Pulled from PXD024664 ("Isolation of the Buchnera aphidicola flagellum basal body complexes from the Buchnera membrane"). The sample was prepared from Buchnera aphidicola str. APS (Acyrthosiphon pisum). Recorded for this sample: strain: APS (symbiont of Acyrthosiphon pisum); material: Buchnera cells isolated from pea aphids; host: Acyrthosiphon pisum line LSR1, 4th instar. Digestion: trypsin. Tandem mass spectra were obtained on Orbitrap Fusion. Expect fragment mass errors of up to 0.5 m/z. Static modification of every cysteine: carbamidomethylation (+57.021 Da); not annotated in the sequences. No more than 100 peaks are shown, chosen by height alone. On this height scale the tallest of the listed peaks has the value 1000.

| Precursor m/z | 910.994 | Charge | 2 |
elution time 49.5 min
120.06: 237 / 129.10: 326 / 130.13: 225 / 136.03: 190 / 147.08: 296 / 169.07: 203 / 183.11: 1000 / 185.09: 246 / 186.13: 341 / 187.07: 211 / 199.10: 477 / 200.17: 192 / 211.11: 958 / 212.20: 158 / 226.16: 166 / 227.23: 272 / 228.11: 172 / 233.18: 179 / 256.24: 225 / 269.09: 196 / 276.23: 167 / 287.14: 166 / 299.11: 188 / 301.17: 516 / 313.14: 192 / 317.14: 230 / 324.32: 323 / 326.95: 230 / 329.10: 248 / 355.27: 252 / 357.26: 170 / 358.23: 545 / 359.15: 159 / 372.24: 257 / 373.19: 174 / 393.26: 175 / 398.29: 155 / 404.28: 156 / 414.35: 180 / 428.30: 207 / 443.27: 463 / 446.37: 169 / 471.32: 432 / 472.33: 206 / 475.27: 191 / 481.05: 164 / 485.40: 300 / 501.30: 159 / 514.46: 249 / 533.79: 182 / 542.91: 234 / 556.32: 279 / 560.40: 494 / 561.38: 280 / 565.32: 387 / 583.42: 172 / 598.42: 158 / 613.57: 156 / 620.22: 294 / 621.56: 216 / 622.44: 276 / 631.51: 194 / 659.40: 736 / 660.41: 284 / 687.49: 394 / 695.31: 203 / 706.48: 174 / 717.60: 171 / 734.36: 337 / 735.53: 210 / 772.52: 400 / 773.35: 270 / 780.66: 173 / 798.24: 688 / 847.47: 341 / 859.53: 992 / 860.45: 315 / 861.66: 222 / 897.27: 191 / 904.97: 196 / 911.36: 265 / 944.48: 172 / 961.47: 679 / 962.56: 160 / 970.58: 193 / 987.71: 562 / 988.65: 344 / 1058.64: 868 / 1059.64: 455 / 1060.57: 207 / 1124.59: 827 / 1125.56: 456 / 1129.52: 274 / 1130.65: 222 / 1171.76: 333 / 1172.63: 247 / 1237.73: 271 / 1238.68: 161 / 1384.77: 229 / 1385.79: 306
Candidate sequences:
* LLPLFLYNINSEQEK (0.99)
Modifications: none; Formula: C85H133N19O25; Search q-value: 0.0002; Protein: Valine--tRNA ligase (valS, P57447); Location: 821-835; Observed mass: 1819.973 Da
Annotation:
  120.06 Imm-F
  129.10 y1-18
  136.03 Imm-Y
  147.08 y1
  199.10 a2
  227.23 b2
  276.23 y2
  324.32 b3
  404.28 y3
  556.32 a5
  620.22 y5
  734.36 y6
  735.53 y6+i
  798.24 y13(2+)
  847.47 y7
  944.48 y8-17
  961.47 y8
  962.56 y8+i
  1124.59 y9
  1125.56 y9+i
  1237.73 y10
  1238.68 y10+i
  1384.77 y11